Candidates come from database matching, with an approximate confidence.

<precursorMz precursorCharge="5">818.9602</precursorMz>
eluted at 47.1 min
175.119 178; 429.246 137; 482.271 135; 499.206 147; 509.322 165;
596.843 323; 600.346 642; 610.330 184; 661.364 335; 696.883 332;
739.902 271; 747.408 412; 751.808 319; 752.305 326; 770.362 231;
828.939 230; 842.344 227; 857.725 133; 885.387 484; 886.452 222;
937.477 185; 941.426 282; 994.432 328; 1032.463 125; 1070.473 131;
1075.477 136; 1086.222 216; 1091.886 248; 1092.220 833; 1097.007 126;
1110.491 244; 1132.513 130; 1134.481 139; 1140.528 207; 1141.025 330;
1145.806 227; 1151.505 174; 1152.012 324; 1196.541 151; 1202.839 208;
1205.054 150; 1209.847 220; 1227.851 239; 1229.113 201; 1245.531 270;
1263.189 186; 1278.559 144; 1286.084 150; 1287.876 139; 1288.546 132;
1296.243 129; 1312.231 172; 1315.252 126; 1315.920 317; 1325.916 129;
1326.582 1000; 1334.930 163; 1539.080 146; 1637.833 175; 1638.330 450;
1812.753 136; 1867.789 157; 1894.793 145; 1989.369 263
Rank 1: (+304.21)-C(+57.02)QC(+57.02)DELC(+57.02)SYYQSC(+57.02)C(+57.02)TDYTAEC(+57.02)K(+304.21)PQVTR
Reliability: confident
Formula: C155[13C]14H262N42[15N]4O59S6
Theoretical neutral mass: 4089.7591 Da
Bond coverage: 17 of 26
Protein's organism: Homo sapiens
Measured neutral mass: 4089.765 Da
Residues whose order the peaks leave open: E5-L6, C7-Y9, C13-T15, C21-K22, P23-T26
Identified fragments:
175.119: y1
482.271: c1
596.843: y7^2
600.346: y5
610.330: c2
661.364: y8^2
696.883: y9^2
747.408: y10^2
770.362: c3
828.939: y11^2
857.725: y18^3
885.387: c4
886.452: y12^2
994.432: y21^3
1097.007: y15^2
1110.491: b6
1132.513: z16^2
1140.528: y16^2
1141.025: y16^2 13C
1196.541: z17^2
1286.084: y18^2

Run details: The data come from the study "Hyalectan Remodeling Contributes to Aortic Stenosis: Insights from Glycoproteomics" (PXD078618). The sample comes from Homo sapiens. Sample details: material: aortic valve leaflet; extract: guanidine HCl extract, glycopeptide enriched (HILIC-Z); multiplexed groups: control valve, noncalcified and calcified regions of diseased valve, pooled reference. Protease for the digest: trypsin. The spectra come from Orbitrap Ascend, and fragmentation was by EThcD.